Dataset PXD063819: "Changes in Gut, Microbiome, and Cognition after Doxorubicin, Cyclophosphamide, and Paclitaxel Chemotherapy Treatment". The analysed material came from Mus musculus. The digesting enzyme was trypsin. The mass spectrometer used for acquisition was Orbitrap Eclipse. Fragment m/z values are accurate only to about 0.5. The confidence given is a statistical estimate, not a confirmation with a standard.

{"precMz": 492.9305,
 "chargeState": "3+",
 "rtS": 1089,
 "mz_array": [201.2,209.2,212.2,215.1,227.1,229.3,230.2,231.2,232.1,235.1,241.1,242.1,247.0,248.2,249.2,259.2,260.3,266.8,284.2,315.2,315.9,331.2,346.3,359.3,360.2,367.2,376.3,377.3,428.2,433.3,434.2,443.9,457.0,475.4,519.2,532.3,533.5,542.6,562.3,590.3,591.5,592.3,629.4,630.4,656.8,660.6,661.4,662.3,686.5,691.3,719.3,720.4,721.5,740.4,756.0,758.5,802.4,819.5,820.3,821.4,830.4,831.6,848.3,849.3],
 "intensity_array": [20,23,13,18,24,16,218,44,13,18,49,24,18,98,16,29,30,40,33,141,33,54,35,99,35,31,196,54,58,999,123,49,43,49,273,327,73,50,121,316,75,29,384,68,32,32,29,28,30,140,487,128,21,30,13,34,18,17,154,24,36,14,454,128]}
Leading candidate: [TMT6plex]-EC[Carbamidomethyl]AEEPVGK[TMT6plex] (confidence 0.99)
Modified residues: a TMT 6/10/11-plex tag on the N-terminus, carbamidomethylation on C2 and a TMT 6/10/11-plex tag on K9
Molecular formula: C57[13C]8H107N13[15N]2O21S
Share of listed intensity explained: 77%
Source protein: Golgi apparatus protein 1 (Glg1, Q61543)
Position in protein: 185-193
Measured neutral mass: 1475.770 Da
Order not shown by the fragments: E1-C2
Peak labels: y2 = 433.3, b4 = 719.3, b5 = 848.3, y4 = 629.4, y3 = 532.3, b3 = 590.3, b2 = 519.2, y1 = 376.3, a5 = 820.3, y4^2 = 315.2, a4 = 691.3, b4 M+1 = 720.4, b5 M+1 = 849.3, y2 M+1 = 434.2, a3 = 562.3, b1 or y1-NH3 = 359.3, b3 M+1 = 591.5, y3 M+1 = 533.5, y4 M+1 = 630.4, y1 M+1 = 377.3, a1 = 331.2, b5-H2O = 830.4, y5 = 758.5